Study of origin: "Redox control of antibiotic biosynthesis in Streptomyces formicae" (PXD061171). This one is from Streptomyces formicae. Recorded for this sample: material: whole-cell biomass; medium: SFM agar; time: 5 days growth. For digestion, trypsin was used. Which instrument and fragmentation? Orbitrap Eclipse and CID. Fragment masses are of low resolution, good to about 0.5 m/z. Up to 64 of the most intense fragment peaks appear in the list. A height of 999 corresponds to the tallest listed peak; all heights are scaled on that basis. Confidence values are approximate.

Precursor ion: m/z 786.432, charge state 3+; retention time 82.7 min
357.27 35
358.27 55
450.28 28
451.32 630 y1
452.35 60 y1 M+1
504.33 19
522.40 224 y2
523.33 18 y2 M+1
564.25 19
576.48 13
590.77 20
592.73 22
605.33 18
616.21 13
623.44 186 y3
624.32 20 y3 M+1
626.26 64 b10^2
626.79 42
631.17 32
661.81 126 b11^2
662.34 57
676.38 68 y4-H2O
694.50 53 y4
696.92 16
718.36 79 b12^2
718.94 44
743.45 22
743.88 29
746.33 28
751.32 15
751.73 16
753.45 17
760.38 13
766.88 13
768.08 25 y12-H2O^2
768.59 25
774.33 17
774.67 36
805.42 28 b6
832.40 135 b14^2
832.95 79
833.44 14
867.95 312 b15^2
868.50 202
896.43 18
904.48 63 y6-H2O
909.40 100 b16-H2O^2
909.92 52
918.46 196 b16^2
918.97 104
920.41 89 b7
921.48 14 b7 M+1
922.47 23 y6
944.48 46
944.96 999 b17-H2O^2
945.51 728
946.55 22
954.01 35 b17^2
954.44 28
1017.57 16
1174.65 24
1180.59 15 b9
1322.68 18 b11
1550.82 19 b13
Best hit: [TMTpro]-AEASAADPYAALDLATAK[TMTpro]
Certainty: 0.99
Other contenders: none in contention
Mods: a TMTpro tag on the N-terminus and a TMTpro tag on K18
Explained intensity: 64%
From protein: Ribosome hibernation promoting factor (hpf, A0A291Q904)
Protein positions: 71-88
Organism: Streptomyces formicae
Observed mass: 2356.274 Da